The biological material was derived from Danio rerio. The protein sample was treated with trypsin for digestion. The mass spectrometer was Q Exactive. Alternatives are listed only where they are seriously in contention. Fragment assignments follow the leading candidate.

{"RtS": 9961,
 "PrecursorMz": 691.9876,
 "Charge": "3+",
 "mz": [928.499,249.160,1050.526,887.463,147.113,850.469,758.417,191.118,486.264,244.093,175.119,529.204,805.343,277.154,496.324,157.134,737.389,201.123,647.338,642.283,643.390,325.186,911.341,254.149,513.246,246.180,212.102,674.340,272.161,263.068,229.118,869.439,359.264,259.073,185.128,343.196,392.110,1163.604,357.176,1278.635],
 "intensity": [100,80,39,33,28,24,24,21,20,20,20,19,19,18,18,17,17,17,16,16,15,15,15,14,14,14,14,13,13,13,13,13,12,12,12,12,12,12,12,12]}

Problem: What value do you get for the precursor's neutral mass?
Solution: 2072.941 Da, from (m/z − 1.00728) × 3.

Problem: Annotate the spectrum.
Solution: 147.11 (y1), 201.12 (internal LD-CO), 229.12 (internal LD), 244.09 (internal DQ), 246.18 (y2), 249.16 (a2), 277.15 (b2), 357.18 (internal LDQ), 359.26 (y3), 392.11 (internal M[Oxidation]ED), 496.32 (y4), 513.25 (internal DFHI), 529.20 (internal EDFH), 643.39 (y5), 758.42 (y6), 887.46 (y7), 911.34 (b7), 1050.53 (y8), 1163.60 (y9), 1278.64 (y10)

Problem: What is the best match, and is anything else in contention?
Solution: YLDQM[Oxidation]EDLYEDFHIVK - 0.99

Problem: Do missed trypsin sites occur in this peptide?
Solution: None.

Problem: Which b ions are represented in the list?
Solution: b2 and b7.

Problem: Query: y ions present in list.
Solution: y1, y2, y3, y4, y5, y6, y7, y8, y9 and y10.